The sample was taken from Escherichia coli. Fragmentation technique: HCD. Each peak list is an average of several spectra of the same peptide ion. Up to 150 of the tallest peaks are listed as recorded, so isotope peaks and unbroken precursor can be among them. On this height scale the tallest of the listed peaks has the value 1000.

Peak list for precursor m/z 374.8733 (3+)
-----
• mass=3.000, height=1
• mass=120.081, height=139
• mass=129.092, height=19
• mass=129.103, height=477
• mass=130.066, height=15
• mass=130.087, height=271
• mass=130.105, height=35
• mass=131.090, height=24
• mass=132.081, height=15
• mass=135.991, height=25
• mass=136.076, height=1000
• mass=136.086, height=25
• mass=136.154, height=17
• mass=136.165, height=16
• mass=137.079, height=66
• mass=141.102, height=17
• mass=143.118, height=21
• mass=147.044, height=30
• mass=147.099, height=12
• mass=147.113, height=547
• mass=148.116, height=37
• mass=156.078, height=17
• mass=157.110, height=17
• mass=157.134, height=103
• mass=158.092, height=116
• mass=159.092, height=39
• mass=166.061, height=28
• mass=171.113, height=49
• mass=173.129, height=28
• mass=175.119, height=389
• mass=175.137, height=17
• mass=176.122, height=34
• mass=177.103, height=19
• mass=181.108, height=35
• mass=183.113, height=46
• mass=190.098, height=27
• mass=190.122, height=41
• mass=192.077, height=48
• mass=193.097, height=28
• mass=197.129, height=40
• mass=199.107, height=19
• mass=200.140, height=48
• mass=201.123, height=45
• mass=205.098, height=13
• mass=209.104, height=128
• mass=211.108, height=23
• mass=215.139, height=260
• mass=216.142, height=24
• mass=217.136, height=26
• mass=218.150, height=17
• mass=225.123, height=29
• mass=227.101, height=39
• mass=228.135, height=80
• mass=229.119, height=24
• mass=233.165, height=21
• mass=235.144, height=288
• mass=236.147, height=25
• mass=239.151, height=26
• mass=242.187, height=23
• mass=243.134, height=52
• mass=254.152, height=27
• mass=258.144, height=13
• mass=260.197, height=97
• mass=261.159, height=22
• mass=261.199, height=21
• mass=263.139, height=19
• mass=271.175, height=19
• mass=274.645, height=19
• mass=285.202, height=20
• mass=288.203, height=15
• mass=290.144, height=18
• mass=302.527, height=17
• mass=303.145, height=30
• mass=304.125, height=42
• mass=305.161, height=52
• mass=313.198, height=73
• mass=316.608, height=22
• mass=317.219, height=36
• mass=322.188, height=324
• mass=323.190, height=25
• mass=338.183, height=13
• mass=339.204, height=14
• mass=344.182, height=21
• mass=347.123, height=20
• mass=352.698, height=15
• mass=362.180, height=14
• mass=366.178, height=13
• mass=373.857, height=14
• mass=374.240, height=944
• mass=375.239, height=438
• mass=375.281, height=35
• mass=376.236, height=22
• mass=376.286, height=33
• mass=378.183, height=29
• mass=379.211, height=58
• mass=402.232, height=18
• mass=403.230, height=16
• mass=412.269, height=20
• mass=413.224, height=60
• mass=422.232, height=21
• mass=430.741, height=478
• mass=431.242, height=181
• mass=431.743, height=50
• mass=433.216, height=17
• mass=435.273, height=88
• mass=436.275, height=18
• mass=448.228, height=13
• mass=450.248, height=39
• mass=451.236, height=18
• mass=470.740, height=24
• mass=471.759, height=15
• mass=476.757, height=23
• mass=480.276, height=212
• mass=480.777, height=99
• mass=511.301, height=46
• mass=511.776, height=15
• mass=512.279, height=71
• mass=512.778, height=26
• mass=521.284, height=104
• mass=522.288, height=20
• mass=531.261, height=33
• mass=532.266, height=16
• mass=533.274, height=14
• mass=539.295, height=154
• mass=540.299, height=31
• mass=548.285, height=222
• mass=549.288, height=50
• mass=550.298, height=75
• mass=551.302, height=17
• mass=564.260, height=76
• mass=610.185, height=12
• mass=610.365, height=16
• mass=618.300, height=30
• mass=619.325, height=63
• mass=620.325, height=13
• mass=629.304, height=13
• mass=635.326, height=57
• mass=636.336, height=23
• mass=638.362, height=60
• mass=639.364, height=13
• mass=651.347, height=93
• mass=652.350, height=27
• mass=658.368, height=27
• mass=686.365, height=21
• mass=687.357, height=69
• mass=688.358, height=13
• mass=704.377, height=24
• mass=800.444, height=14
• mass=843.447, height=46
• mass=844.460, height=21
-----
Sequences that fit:
  YVGVRPEFR (prob. 99%)
Theoretical neutral mass: 1121.5982 Da
Share of listed intensity explained: 39%
Residues the ladder does not order: P6-E7
Peak assignments: 120.081 is imm(F), 136.076 is imm(Y), 157.110 is y1-H2O+, 158.092 is y1-NH3+, 175.119 is y1+, 176.122 is y1+ 13C, 199.107 is internal PE-CO, 227.101 is internal PE, 235.144 is a2+, 236.147 is a2+ 13C, 263.139 is b2+, 274.645 is y4++, 305.161 is y2-NH3+, 313.198 is internal GVR, 322.188 is y2+, 323.190 is y2+ 13C, 344.182 is y5-NH3++, 352.698 is y5++, 402.232 is y6++, 412.269 is internal VGVR, 422.232 is y7-NH3++, 430.741 is y7++, 431.242 is y7++ 13C, 431.743 is y7++ 13C2, 433.216 is y3-H2O+, 471.759 is y8-NH3++, 480.276 is y8++, 480.777 is y8++ 13C, 531.261 is y4-NH3+, 532.266 is y4-NH3+ 13C, 548.285 is y4+, 549.288 is y4+ 13C, 687.357 is y5-NH3+, 688.358 is y5-NH3+ 13C, 843.447 is y7-NH3+, 844.460 is y7-NH3+ 13C